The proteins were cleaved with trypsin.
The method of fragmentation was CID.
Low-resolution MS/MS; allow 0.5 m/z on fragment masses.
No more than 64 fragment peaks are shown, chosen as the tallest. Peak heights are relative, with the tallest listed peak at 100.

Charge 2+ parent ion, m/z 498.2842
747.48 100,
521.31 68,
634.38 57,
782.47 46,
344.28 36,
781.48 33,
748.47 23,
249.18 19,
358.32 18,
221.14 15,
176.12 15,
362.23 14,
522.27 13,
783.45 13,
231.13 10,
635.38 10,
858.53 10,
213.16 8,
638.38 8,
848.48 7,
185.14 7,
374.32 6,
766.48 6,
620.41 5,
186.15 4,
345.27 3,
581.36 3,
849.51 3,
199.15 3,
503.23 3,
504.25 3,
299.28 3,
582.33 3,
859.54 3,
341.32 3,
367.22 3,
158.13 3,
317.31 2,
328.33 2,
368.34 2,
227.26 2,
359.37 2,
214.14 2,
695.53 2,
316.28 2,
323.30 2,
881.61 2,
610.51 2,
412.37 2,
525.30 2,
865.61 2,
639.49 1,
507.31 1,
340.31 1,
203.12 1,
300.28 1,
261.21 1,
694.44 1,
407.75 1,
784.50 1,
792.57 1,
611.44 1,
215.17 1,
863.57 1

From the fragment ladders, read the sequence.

A precursor at m/z 498.2842 with charge 2+ means a neutral mass of 994.554 Da.

The y-ion series, read from the C-terminus, with a start of 19.018 (water plus a proton):
y2 261.21: +242.19 = possibly E + L/I, or K/Q + N (order not shown)
y3 358.32: +97.11 = P
y4 521.31: +162.99 = Y
y5 634.38: +113.07 = L/I
y6 747.48: +113.10 = L/I
y7 848.48: +101.00 = T
From the final y ion to the full peptide (MH+): 147.08 = F

b-ion ladder, read starting at the N-terminus, from a single proton (1.007):
b2 249.18: +248.17 = possibly F + T, or M(+15.99) + T (order not shown)
b3 362.23: +113.05 = L/I
b5 638.38: +276.15 = possibly E + F, or E + M(+15.99), or L/I + Y (order not shown)
b7 849.51: +211.13 = possibly N + P (order not shown)
What is left from the last b ion to MH+ less water: 128.04 = K/Q

Across the two ladders, b 849.51 to the complement of y 261.21: 114.15 = N

Assigned peptide FTLIYPNK, theoretical mass 994.549 Da. These steps cannot tell L from I or K from Q.

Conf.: firm, 99%
Assigned peaks:
261.21 → y2
358.32 → y3
521.31 → y4
634.38 → y5
747.48 → y6
374.32 → y6^2
848.48 → y7
249.18 → b2
362.23 → b3
638.38 → b5
849.51 → b7
231.13 → b2-H2O
344.28 → b3-H2O
620.41 → b5-H2O
221.14 → a2
359.37 → y3+i
522.27 → y4+i
635.38 → y5+i
639.49 → b5+i
748.47 → y6+i